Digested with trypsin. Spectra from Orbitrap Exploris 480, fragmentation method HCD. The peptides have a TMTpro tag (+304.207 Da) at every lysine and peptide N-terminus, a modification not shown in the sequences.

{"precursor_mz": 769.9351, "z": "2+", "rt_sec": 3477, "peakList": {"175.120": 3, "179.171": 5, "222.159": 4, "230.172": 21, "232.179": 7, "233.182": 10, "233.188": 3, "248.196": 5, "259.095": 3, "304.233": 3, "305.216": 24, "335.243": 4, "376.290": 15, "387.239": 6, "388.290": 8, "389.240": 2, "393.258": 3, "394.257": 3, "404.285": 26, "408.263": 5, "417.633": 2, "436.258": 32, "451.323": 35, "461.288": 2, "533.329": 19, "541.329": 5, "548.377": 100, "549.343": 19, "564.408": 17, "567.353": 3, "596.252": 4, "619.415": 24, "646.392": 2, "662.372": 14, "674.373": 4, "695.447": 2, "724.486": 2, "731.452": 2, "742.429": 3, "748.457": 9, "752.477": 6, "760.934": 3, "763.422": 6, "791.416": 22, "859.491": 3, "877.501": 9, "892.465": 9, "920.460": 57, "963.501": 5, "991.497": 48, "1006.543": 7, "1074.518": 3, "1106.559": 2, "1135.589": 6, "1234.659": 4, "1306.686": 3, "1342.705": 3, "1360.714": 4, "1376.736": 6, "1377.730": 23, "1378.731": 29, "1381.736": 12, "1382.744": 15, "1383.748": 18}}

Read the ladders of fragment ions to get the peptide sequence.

Precursor record: m/z 769.9351 | charge 2+ | neutral mass 1537.856 Da.

Here is the y series, read from the C-terminus and starting from water plus a proton (19.018):
y1 451.323: +432.305 = K(+304.21)
y2 548.377: +97.054 = P
y3 619.415: +71.038 = A
y4 748.457: +129.042 = E
y5 877.501: +129.044 = E
y6 1006.543: +129.042 = E
y7 1135.589: +129.046 = E
From the end of the y ladder to the whole peptide (MH+): 403.27 = V with the terminal +304.21

The b series goes from the N-terminus, and its starting value is a proton (1.007):
b1 404.285: +403.278 = V with the terminal +304.21
b2 533.329: +129.044 = E
b3 662.372: +129.043 = E
b4 791.416: +129.044 = E
b5 920.460: +129.044 = E
b6 991.497: +71.037 = A
Delta mass, final b ion to full peptide (MH+ minus water): 529.36 = a gap, perhaps K(+304.21) + P

The matched peptide is VEEEEAPK, calculated mass 1537.848 Da.

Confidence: near certain, 99%
Fragment assignments:
int(EE) 259.095
cleaved tag 305.216
a1 376.290
b1 404.285
y1 451.323
b2 533.329
y2 548.377
y3 619.415
b3 662.372
y4 748.457
p-H2O^2 760.934
a4 763.422
b4 791.416
y5-H2O 859.491
y5 877.501
a5 892.465
b5 920.460
a6 963.501
b6 991.497
y6 1006.543
y7 1135.589